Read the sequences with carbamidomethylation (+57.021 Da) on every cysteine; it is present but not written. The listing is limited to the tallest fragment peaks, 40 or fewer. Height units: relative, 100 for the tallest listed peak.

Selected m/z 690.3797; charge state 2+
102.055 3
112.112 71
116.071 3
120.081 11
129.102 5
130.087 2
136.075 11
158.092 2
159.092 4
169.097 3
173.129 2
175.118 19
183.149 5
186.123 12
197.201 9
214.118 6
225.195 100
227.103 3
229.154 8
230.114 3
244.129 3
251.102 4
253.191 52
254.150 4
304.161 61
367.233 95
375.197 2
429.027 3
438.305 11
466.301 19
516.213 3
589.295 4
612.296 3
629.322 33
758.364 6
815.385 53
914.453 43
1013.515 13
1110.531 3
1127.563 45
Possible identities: {"(+26)-IINVVGEPIDER": "80%", "anything else": "20%"}
Neutral mass: 1378.745 Da
Explained peaks: a2 = 225.195, b3 = 367.233, a1 = 112.112, y2 = 304.161, y7 = 815.385, b2 = 253.191, y10 = 1127.563, y8 = 914.453, y5 = 629.322, y1 = 175.118, b4 = 466.301, y9 = 1013.515, int(NV-CO) = 186.123, a4 = 438.305, y6 = 758.364, int(NV) = 214.118, y5-NH3 = 612.296, E immonium = 102.055, int(EP) = 227.103, y10-NH3 = 1110.531, y1-NH3 = 158.092

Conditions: The sample analysed here came from Saccharomycopsis capsularis. Sample details: strain: NRRL Y-17639; genotype: wild type; material: cells; medium: YPD agar; time: vegetative growth, 3 days. Proteolysis was carried out with trypsin. The instrument in this experiment was Q Exactive. Fragments with a clear isotope pattern were recalculated as singly charged ions.